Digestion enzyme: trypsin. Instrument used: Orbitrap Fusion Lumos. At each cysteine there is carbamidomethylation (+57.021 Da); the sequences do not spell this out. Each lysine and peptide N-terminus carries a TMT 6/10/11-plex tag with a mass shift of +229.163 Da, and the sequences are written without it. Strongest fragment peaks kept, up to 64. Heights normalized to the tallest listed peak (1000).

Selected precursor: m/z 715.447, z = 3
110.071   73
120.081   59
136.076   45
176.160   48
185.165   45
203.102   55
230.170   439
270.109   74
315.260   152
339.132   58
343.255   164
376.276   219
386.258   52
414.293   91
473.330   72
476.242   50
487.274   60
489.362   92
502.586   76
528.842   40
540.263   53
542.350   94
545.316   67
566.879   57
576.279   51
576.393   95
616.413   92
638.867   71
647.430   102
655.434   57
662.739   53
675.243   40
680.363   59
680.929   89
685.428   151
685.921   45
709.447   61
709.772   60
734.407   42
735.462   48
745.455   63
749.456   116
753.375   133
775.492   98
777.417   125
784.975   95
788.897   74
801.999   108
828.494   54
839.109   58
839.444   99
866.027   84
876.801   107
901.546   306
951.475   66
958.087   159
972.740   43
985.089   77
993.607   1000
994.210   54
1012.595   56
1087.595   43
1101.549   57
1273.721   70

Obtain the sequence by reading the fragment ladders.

Precursor record: m/z 715.447 | charge 3+ | neutral mass 2143.319 Da.

y ions: C-terminus first, starting mass water plus a proton (19.018):
y1 376.276: +357.258 = K(+229.16)
y2 489.362: +113.086 = L/I
y3 576.393: +87.031 = S
y4 647.430: +71.037 = A
y5 775.492: +128.062 = Q
Delta mass, final y ion to intact peptide (MH+): 1368.83 = a gap that this step does not resolve

b series, N-terminal residue first, counted from a proton (1.007):
b1 343.255: +342.248 = L/I with the terminal +229.16
b2 414.293: +71.038 = A
b3 542.350: +128.057 = Q
b4 655.434: +113.084 = L/I
b ion 1012.595: +357.161 = a gap that this step does not resolve

b 1012.595 plus y 775.492 differs from the neutral mass plus two protons by 357.25 = K(+229.16)

Partial sequence: LAQL[gap 357.161]KQASLK. Any L could be I.

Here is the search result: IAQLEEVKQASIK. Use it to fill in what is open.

357.161 = EEV (calculated 357.154)
The peptide's calculated mass is 2143.318 Da.

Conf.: secure
What each peak is: 230.170 is whole tag, 901.546 is y12++, 376.276 is y1, 343.255 is b1, 315.260 is a1, 685.428 is b8++, 749.456 is b9++, 801.999 is y10++, 647.430 is y4, 775.492 is y5, 576.393 is y3, 784.975 is b10++, 542.350 is b3, 489.362 is y2, 616.413 is y7++, 414.293 is b2, 680.929 is y8++, 866.027 is y11++, 745.455 is y9++, 709.447 is p-H2O+++, 709.772 is p-NH3+++, 655.434 is b4, 566.879 is y6++, 1012.595 is b7, 828.494 is b11++